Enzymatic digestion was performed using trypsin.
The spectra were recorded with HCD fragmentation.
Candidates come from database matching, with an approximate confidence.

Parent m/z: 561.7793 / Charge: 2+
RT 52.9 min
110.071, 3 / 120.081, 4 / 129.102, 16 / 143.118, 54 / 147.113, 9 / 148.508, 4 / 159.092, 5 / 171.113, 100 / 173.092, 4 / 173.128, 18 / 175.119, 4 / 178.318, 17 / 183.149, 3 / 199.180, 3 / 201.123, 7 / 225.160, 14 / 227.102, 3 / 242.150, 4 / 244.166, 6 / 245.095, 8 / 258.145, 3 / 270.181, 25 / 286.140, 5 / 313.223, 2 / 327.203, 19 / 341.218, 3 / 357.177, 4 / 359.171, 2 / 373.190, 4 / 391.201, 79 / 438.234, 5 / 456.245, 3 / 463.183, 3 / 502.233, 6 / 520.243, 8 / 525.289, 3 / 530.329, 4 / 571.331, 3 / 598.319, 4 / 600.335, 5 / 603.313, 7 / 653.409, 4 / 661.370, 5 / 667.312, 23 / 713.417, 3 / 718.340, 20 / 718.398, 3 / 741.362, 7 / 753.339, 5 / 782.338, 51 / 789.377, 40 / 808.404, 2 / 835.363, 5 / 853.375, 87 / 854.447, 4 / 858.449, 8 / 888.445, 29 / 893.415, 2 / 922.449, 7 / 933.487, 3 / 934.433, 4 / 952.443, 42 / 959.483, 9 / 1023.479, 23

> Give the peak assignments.
mz,ion
147.11,y1 +K
391.20,y3 +PM[Oxidation]
520.24,y4 +E
667.31,y5 +F
782.34,y6 +D
853.38,y7 +A
952.44,y8 +V
1023.48,y9 +A
171.11,b2 +VA
270.18,b3 +V
341.22,b4 +A
456.25,b5 +D
603.31,b6 +F
129.10,y1-H2O
327.20,y3-CH4SO
373.19,y3-H2O
502.23,y4-H2O
718.34,y6-CH4SO
789.38,y7-CH4SO
835.36,y7-H2O
888.45,y8-CH4SO
934.43,y8-H2O
959.48,y9-CH4SO
438.23,b5-H2O
143.12,a2
313.22,a4
227.10,int EP
242.15,int AVA
245.10,int PM[Oxidation]
286.14,int VAD
357.18,int AVAD
463.18,int ADFE
120.08,Imm-F

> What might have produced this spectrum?
VAVADFEPM[Oxidation]K
Reliability: secure, 99%
Close rivals: none